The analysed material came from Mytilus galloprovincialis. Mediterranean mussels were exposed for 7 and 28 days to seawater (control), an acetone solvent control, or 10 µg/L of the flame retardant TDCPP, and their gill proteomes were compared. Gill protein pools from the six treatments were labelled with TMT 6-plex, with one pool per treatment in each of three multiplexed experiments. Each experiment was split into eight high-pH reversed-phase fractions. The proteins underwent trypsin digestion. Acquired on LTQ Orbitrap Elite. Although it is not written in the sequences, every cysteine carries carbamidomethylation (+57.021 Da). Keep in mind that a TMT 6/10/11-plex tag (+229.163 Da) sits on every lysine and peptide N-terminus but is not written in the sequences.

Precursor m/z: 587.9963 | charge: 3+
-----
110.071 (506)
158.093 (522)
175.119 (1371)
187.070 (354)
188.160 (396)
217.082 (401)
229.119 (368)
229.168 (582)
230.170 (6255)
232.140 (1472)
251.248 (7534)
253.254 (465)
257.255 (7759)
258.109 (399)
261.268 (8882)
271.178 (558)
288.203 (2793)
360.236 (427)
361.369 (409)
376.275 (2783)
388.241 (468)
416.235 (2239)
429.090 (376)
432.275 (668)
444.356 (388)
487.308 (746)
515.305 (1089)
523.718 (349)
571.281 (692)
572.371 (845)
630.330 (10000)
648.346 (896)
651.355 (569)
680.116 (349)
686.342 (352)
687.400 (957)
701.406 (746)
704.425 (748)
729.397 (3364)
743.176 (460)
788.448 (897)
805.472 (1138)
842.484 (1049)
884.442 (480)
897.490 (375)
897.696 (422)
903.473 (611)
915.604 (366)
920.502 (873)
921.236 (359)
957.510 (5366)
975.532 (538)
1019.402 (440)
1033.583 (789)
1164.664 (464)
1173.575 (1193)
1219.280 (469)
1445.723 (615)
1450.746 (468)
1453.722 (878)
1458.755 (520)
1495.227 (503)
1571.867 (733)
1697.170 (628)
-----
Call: GEVDVLDTN[Deamidated]GRK
Match probability: 0.90
Alternatives: none found
Modified residues: deamidation on N9
Calculated mass: 1760.9674 Da
Backbone bonds with an ion: 9 of 11
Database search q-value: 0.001
Protein's organism: Mytilus galloprovincialis
Neutral mass: 1760.967 Da
Order not shown by the fragments: G1-E2, G10-R11
Peaks accounted for: [(230.17, "tag ion"), (376.28, "y1"), (388.24, "a2"), (416.24, "b2"), (487.31, "a3"), (515.31, "b3"), (572.37, "y3-NH3"), (630.33, "b4"), (687.40, "y4-NH3"), (701.41, "a5"), (704.43, "y4"), (729.40, "b5"), (788.45, "y5-NH3"), (805.47, "y5"), (842.48, "b6"), (903.47, "y6-NH3"), (920.50, "y6"), (957.51, "b7"), (1033.58, "y7"), (1173.58, "b9"), (1458.76, "y11-NH3")]